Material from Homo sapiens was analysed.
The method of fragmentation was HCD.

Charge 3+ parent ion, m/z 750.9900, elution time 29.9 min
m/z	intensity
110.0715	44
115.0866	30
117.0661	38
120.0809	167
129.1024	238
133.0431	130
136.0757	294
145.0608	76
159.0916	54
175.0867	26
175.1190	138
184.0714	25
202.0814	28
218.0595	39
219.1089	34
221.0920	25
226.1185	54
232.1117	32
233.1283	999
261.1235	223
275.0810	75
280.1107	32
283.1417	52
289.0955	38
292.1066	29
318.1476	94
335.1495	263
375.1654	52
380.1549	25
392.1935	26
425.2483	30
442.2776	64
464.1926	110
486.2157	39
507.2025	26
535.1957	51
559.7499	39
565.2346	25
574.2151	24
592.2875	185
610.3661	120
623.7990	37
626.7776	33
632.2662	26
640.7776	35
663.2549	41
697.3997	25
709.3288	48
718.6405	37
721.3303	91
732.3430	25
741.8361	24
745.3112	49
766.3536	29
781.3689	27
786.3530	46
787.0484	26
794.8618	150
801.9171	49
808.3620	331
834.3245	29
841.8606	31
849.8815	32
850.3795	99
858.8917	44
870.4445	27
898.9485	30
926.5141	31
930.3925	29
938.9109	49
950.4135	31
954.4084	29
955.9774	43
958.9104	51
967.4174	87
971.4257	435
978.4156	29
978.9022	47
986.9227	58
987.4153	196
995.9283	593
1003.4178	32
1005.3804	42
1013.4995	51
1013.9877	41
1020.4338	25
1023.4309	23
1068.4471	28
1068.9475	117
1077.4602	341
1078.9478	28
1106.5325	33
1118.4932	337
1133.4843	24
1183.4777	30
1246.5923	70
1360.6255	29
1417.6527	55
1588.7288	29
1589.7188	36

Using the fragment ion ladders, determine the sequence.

With m/z 750.9900 and charge 3+, the precursor has a neutral mass of 2249.948 Da.

The y-ion series, read from the C-terminus, with a start of 19.018 (water plus a proton):
y1 175.1190: +156.1012 = R
y2 335.1495: +160.0305 = C(+57.02)
y3 464.1926: +129.0431 = E
y4 592.2875: +128.0949 = K
y5 721.3303: +129.0428 = E
y6 808.3620: +87.0317 = S
y7 971.4257: +163.0637 = Y
y8 1118.4932: +147.0675 = F
y9 1246.5923: +128.0991 = K
y10 1360.6255: +114.0332 = N
y11 1417.6527: +57.0272 = G
y13 1588.7288: +171.0761 = a gap that fits G + N (order open)
Final y -> MH+: 662.23 = an open gap

We read the b series from the N-terminus, starting from a proton (1.007):
b2 261.1235: +260.1162 = a gap that fits L/I + M(+15.99), or P + Y (order open)
b3 318.1476: +57.0241 = G
b4 375.1654: +57.0178 = G
b5 535.1957: +160.0303 = C(+57.02)
b6 663.2549: +128.0592 = Q
b8 834.3245: +171.0696 = a gap that fits G + N (order open)
b10 1005.3804: +171.0559 = a gap that fits G + N (order open)
b11 1133.4843: +128.1039 = K

So far the sequence reads [260.1162 Da]GGC[Carbamidomethyl]Q[171.0696 Da]GNKFYSEKEC[Carbamidomethyl]R, with masses in place of the unread parts.

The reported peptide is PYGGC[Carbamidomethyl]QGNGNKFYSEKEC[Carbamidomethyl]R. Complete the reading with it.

Gap 260.1162 -> PY (260.116)
Gap 171.0696 -> GN (171.064)
The whole peptide comes to 2249.958 Da, against 2249.948 measured.

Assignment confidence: 99%
Explained peaks:
Imm-F: 120.0809
Imm-C(cam): 133.0431
Imm-Y: 136.0757
y1: 175.1190
int. GC[Carbamidomethyl]: 218.0595
int. YG: 221.0920
a2: 233.1283
b2: 261.1235
int. GGC[Carbamidomethyl]: 275.0810
int. C[Carbamidomethyl]Q: 289.0955
b3: 318.1476
y2: 335.1495
b4: 375.1654
y3: 464.1926
y7 2+: 486.2157
a5: 507.2025
b5: 535.1957
y8 2+: 559.7499
y4: 592.2875
y9 2+: 623.7990
b12-NH3 2+: 632.2662
b12 2+: 640.7776
b6: 663.2549
y11 2+: 709.3288
y18 3+: 718.6405
y5: 721.3303
precursor-NH3 3+: 745.3112
y12 2+: 766.3536
y13-NH3 2+: 786.3530
y13 2+: 794.8618
y6: 808.3620
b8: 834.3245
y14-H2O 2+: 849.8815
y14-NH3 2+: 850.3795
y14 2+: 858.8917
y15-NH3 2+: 930.3925
y15 2+: 938.9109
b17 2+: 958.9104
y16 2+: 967.4174
y7: 971.4257
y17-H2O 2+: 986.9227
y17-NH3 2+: 987.4153
y17 2+: 995.9283
b10: 1005.3804
y18-H2O 2+: 1068.4471
y18-NH3 2+: 1068.9475
y18 2+: 1077.4602
y8: 1118.4932
b11: 1133.4843
y9: 1246.5923
y10: 1360.6255
y11: 1417.6527
y13: 1588.7288
y13 isotope: 1589.7188